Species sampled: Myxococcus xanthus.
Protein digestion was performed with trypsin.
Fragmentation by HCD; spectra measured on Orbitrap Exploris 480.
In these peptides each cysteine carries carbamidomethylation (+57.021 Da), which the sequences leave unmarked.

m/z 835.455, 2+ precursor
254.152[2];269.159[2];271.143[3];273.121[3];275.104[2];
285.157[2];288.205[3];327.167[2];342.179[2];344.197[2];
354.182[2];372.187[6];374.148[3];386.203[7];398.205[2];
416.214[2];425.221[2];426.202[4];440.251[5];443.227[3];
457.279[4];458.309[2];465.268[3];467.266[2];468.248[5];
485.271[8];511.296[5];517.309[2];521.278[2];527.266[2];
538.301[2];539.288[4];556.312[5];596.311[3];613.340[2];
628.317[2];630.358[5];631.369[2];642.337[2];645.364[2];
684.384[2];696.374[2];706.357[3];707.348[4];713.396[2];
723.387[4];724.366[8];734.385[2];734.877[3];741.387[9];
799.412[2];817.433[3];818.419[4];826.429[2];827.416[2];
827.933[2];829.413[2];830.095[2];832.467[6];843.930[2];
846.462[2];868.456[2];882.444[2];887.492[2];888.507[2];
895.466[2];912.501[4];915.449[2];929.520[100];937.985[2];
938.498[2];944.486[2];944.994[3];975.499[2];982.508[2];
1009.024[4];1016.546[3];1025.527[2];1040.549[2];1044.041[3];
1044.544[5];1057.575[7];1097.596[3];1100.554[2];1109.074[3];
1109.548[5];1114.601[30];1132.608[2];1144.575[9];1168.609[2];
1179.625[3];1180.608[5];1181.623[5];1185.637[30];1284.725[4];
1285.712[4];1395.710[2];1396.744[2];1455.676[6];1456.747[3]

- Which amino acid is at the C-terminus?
  Arginine (R).

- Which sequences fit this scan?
  LTGNVAGQPPYNGILR
ID confidence: confident, 99%

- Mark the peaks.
  254.152 -> b3-H2O | 271.143 -> internal-GNV | 273.121 -> internal-TGN | 285.157 -> internal-NVA | 288.205 -> y2 | 342.179 -> internal-GNVA | 372.187 -> internal-TGNV | 386.203 -> b4 | 457.279 -> a5 | 458.309 -> y4 | 465.268 -> y8^2 | 467.266 -> b5-H2O | 468.248 -> b5-NH3 | 485.271 -> b5 | 538.301 -> b6-H2O | 539.288 -> b6-NH3 | 556.312 -> b6 | 596.311 -> b7-NH3 | 613.340 -> b7 | 713.396 -> a8 | 723.387 -> b8-H2O | 724.366 -> b8-NH3 | 741.387 -> b8 | 832.467 -> y7 | 912.501 -> y8-NH3 | 929.520 -> y8 | 1040.549 -> y9-NH3 | 1057.575 -> y9 | 1114.601 -> y10 | 1168.609 -> y11-NH3 | 1185.637 -> y11 | 1284.725 -> y12
Probable co-eluting peptide: SKAEAESLYQSKYEELQITAGR, 3+, precursor 834.42. Ions: 416.214 -> b4 | 517.309 -> y5 | 645.364 -> y6 | 887.492 -> y8